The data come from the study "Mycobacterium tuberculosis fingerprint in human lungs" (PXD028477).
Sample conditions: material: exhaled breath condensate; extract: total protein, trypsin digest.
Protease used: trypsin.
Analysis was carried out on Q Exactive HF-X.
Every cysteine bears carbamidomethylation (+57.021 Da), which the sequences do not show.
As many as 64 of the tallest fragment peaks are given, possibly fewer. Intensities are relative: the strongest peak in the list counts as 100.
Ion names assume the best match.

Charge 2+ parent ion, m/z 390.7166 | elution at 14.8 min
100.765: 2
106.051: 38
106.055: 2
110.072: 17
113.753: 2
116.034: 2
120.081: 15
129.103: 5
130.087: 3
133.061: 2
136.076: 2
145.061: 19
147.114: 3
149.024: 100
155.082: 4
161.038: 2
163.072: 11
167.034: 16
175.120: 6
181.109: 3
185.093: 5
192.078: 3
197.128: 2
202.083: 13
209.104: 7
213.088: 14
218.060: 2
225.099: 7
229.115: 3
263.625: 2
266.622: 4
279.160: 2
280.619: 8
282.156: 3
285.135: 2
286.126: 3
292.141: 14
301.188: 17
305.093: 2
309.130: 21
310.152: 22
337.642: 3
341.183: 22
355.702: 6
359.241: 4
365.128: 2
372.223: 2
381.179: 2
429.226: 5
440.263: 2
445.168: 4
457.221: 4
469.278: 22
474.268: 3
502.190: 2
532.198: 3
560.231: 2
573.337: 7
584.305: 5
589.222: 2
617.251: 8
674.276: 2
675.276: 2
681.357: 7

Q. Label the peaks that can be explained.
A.
y1 +K	147.114
y3 +PG	301.188
y4 +A	372.223
y5 +P	469.278
y6 +D	584.305
y7 +P	681.357
y7^2+	341.183
b2 +VP	197.128
y1-H2O	129.103
y1-NH3	130.087

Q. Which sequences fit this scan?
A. VPDPAPGK
Estimated confidence: 99%

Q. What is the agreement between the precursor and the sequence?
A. Error in ppm: +1.1 (calculated m/z 390.7162).